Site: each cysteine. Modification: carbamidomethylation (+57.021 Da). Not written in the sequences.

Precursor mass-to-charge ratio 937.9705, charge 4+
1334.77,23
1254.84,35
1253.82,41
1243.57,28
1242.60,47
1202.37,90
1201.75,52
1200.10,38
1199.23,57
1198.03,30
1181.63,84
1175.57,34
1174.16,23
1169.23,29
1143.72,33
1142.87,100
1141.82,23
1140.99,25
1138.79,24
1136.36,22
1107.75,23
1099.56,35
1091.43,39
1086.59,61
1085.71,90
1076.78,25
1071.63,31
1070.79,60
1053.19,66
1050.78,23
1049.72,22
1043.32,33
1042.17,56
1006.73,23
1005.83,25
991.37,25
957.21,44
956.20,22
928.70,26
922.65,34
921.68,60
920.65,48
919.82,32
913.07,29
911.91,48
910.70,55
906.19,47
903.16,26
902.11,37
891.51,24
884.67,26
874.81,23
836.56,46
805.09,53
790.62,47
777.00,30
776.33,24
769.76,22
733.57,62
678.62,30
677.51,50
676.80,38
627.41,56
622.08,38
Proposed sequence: ELPDEDKIELAVINPAYVMGPVIN[Deamidated]GSM[Oxidation]STSSEVVK [0.80]
Precursor neutral mass: 3747.853 Da
Matched peaks: 1142.87 (y(22)^2), 1085.71 (y(21)^2), 733.57 (b(13)^2), 1070.79 (y(10)), 1199.23 (y(23)^2), 627.41 (b(11)^2), 790.62 (b(14)^2), 1242.60 (y(12)), 836.56 (y(8)), 1253.82 (b(11)), 1254.84 (b(11) iso1), 1071.63 (y(10) iso1), 1198.03 (b(22)^2), 1243.57 (y(12) iso1), 1005.83 (b(18)^2), 1076.78 (y(21)-H2O^2), 874.81 (b(16)^2), 1334.77 (b(12)-H2O), 956.20 (b(17)^2)

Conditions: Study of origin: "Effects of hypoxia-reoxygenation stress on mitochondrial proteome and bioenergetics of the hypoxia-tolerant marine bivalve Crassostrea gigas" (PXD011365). The sample derives from Magallana gigas. The sample: material: gill mitochondria; extract: phosphoprotein-enriched mitochondrial proteins. Digestion was done with trypsin. The fragment scans are low resolution (about ±0.5 m/z).